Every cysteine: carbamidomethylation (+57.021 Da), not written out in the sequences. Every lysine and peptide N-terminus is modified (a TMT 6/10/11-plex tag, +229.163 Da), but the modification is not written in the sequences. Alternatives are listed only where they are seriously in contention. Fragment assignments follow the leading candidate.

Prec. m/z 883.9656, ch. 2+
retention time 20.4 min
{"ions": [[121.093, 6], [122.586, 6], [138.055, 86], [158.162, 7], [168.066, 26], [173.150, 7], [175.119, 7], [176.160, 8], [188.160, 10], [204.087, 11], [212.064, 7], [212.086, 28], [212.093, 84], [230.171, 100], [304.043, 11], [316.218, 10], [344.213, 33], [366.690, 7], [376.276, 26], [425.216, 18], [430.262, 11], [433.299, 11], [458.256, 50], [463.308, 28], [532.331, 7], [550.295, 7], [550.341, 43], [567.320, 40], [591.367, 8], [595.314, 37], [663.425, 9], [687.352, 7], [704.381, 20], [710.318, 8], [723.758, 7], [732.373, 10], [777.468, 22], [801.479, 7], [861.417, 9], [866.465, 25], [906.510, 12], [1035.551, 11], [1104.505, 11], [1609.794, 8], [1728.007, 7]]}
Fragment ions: 230.171 whole tag, 316.218 a1, 344.213 b1, 376.276 y1, 430.262 a2, 458.256 b2, 463.308 y2, 532.331 y3-H2O, 550.341 y3, 567.320 a3, 595.314 b3, 663.425 y4, 704.381 a4, 732.373 b4, 777.468 y5, 861.417 b5, 906.510 y6, 1035.551 y7, 1104.505 b7
Peptide call: NNHHEENISSK (99%)
Modified residues: only the fixed ones
Elemental formula: C68[13C]8H121N21[15N]2O25
Precursor mass error: +3.0 ppm
Matched intensity: 54%
Bonds covered: 10 of 10
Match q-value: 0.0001
Precursor neutral mass: 1765.917 Da

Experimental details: This one is from Mus musculus. Recorded for this sample: material: liver. The protease used was trypsin. Recorded on Q Exactive HF.